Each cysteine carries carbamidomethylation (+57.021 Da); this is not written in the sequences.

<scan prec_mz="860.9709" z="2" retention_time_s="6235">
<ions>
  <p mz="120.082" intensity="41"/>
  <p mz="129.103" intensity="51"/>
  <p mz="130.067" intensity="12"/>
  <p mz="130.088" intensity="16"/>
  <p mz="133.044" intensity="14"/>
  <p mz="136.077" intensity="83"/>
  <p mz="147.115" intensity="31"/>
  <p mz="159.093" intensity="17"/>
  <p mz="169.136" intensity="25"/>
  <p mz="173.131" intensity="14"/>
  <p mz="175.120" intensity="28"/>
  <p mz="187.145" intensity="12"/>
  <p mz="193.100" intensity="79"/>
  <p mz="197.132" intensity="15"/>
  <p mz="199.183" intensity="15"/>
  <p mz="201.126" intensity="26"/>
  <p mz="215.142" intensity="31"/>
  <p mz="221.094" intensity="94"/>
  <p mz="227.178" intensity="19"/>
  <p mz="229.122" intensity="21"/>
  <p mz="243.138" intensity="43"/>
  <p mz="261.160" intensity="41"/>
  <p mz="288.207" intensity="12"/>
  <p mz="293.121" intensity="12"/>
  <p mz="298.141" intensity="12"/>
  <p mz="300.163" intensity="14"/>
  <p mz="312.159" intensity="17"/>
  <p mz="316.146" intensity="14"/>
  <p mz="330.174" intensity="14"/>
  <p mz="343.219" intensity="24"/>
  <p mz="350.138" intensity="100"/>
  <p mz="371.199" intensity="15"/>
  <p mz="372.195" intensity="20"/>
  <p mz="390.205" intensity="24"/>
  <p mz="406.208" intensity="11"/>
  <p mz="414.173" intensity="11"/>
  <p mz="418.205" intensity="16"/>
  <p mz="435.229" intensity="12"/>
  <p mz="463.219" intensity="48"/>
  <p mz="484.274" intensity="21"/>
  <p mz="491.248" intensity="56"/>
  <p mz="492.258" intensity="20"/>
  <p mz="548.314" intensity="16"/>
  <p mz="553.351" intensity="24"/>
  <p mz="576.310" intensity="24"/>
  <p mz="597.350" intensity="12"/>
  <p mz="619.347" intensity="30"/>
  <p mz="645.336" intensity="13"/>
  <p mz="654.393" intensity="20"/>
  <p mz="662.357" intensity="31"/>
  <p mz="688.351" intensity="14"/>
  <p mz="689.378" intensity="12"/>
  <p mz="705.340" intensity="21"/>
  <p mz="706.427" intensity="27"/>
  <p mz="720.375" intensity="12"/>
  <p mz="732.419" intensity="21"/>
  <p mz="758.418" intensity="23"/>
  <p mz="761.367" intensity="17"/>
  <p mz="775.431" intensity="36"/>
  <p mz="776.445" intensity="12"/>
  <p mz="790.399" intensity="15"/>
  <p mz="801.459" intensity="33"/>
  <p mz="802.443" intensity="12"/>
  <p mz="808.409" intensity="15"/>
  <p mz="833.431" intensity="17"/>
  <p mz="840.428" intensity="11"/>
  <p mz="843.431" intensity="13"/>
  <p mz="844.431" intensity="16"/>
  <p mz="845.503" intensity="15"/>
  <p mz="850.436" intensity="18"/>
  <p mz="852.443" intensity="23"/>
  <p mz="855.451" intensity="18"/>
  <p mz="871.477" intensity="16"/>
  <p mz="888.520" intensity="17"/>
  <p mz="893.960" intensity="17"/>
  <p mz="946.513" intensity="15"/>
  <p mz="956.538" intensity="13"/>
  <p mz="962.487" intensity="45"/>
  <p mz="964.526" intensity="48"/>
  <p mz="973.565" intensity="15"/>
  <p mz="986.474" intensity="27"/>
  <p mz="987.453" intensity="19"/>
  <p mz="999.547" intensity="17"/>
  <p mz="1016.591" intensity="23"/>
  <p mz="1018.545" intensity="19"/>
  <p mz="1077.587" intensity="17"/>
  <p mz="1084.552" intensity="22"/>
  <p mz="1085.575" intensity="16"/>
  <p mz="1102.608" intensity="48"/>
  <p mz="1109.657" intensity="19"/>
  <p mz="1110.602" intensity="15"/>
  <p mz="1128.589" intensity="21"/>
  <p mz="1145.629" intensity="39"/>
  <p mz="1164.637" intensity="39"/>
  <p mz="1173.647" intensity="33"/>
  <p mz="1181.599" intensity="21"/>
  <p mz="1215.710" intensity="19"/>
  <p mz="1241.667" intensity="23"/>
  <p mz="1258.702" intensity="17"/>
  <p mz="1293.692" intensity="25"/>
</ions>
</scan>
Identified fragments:
mz,ion
147.115,y1 +K
463.219,y4 +NSD
576.310,y5 +L
705.340,y6 +E
1293.692,y11
1016.591,b9
1145.629,b10 +E
1258.702,b11 +L
129.103,y1-H2O
130.088,y1-NH3
298.141,b3-NH3
999.547,b9-NH3
1128.589,b10-NH3
1241.667,b11-NH3
852.443,precursor-NH3++
120.082,F immonium
Plausible peptides:
* KGEIFELKAELNSDK, probability 85%
* something unlisted, probability 15%
Intensity explained: 18%
Bonds covered: 5 of 14
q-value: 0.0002
Protein match: AP-1 complex subunit beta-1 (AP1B1, Q10567)
Species: Homo sapiens
Neutral mass: 1719.927 Da
Stretches of unproven order: K1-I4, F5-A9, N12-D14

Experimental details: The specimen is from Homo sapiens. Conditions of this sample: strain: HK-2; material: cells. Enzymatic digestion was performed using trypsin. Acquisition: HCD on Q Exactive.